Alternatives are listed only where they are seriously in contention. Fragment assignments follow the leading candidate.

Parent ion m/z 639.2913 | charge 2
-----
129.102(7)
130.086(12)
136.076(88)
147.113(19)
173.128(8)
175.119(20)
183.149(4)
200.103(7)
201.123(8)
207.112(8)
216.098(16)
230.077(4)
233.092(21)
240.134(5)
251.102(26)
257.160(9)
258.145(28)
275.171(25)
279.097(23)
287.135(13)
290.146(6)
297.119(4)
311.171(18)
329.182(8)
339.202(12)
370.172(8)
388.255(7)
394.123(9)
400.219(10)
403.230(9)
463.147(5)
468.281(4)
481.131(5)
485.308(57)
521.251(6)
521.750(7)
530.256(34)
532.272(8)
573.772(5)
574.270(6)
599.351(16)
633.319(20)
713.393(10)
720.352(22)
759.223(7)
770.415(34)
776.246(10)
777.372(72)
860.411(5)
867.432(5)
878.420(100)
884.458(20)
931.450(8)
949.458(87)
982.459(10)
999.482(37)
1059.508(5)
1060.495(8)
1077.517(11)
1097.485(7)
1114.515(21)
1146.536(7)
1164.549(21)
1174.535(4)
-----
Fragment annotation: 129.102 y1-H2O; 130.086 y1-NH3; 136.076 imm(Y); 147.113 y1; 230.077 internal DN; 251.102 a2; 257.160 y2-H2O; 258.145 y2-NH3; 275.171 y2; 279.097 b2; 339.202 internal PIQ; 388.255 y3; 394.123 b3; 468.281 y4-NH3; 485.308 y4; 599.351 y5; 713.393 y6; 770.415 y7; 776.246 b7-NH3; 867.432 y8-NH3; 884.458 y8; 982.459 y9-NH3; 999.482 y9; 1097.485 y10-NH3; 1114.515 y10
Candidates:
1. YDDNGNNPIQK: 0.99
PTMs: none; Formula: C53H80N16O21; Calculated monoisotopic mass: 1276.5684 Da; Precursor mass error: -0.3 ppm; Intensity explained: 45%; Cleavages seen: 10 of 10; Measured neutral mass: 1276.568 Da
Another precursor seems to contribute: ISQATGSTEIDR, 2+, precursor 639.32. Ions: 175.119 y1; 201.123 b2; 290.146 y2; 329.182 b3; 400.219 b4; 403.230 y3; 532.272 y4; 633.319 y5; 720.352 y6; 777.372 y7; 878.420 y8; 949.458 y9; 1077.517 y10; 1164.549 y11

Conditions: Proteolysis: trypsin. What were the spectra measured on? Q Exactive HF.